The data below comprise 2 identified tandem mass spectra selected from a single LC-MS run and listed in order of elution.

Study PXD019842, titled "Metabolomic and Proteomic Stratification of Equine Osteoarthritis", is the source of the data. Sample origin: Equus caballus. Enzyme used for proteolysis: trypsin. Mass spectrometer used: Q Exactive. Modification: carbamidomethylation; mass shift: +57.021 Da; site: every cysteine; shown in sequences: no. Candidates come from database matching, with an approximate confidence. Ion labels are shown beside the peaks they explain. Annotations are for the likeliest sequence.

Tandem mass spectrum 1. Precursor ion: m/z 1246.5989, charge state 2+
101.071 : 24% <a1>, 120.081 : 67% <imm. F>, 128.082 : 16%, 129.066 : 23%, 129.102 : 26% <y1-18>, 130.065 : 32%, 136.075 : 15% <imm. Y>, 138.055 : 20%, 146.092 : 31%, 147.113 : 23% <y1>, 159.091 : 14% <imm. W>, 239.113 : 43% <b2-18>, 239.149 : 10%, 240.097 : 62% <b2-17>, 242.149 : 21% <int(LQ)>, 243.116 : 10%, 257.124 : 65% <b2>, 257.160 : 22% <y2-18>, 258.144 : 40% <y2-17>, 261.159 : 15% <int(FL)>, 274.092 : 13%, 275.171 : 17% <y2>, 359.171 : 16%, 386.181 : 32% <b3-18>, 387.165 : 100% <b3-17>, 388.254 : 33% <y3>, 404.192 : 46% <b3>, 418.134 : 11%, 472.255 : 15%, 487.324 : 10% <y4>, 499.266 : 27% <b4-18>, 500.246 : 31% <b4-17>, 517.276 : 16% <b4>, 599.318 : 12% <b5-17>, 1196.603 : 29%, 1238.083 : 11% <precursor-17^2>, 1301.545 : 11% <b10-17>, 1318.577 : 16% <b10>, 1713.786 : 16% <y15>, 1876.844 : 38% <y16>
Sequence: QQFLVYCEIDATGNGWTVLQK plus a sodium ion in place of a proton (+21.982 Da), site not determined (highly likely, 90%)
Source protein: Fibrinogen gamma chain (FGG, F6W2Y1)
Species: Equus caballus

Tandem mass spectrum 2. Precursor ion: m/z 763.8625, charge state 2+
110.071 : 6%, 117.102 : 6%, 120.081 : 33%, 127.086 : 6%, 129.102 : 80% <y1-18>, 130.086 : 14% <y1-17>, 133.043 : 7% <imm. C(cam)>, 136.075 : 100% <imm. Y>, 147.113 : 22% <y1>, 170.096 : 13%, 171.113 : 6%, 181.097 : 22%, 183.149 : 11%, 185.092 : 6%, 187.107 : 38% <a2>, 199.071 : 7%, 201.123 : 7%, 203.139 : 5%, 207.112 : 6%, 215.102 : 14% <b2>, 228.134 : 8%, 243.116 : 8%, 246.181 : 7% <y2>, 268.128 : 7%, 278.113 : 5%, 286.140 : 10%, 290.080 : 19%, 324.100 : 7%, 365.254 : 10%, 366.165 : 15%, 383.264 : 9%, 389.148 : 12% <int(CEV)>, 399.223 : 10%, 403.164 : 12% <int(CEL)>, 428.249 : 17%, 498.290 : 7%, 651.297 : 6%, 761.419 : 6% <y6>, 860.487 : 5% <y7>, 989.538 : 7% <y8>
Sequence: DVYCEVCELLVK (almost certain, 99%)
PTMs: only the fixed ones
Theoretical neutral mass: 1525.7157 Da
Explained intensity: 54%
Source protein: Prosaposin (PSAP, F6YQM5)
Species: Equus caballus
Stretches of unproven order: D1-V2, Y3-C4, C7-L10